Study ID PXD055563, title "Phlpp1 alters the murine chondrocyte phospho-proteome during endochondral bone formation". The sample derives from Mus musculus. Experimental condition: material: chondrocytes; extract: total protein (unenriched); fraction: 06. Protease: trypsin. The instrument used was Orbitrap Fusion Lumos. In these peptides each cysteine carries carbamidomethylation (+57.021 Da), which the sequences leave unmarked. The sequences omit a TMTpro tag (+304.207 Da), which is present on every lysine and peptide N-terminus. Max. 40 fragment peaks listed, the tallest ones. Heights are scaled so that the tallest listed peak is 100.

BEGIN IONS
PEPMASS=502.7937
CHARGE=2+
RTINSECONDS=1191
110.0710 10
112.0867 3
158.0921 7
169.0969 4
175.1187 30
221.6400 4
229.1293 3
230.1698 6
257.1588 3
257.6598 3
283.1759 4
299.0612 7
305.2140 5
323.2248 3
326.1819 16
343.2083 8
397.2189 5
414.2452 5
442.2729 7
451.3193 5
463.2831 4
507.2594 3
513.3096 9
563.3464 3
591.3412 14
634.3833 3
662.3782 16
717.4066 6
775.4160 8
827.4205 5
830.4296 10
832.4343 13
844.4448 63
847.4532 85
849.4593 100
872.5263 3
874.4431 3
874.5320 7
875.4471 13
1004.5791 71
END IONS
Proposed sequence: GTQAPAR (95%)
Chemical formula: C36[13C]7H74N12[15N]2O13 | Precursor error: -0.7 ppm | Explained intensity: 33% | Protein: Isoform 4 of Mitochondrial adenyl nucleotide antiporter SLC25A25 (Slc25a25, A2ASZ8-4) | Precursor neutral mass: 1003.573 Da
Assignments: 112.0867 [imm(R-NH3)], 158.0921 [y1-NH3], 175.1187 [y1], 229.1293 [y2-NH3], 305.2140 [tag ion], 326.1819 [y3-NH3], 343.2083 [y3], 397.2189 [y4-NH3], 414.2452 [y4], 463.2831 [b2], 563.3464 [a3], 591.3412 [b3], 634.3833 [a4], 662.3782 [b4], 1004.5791 [precursor]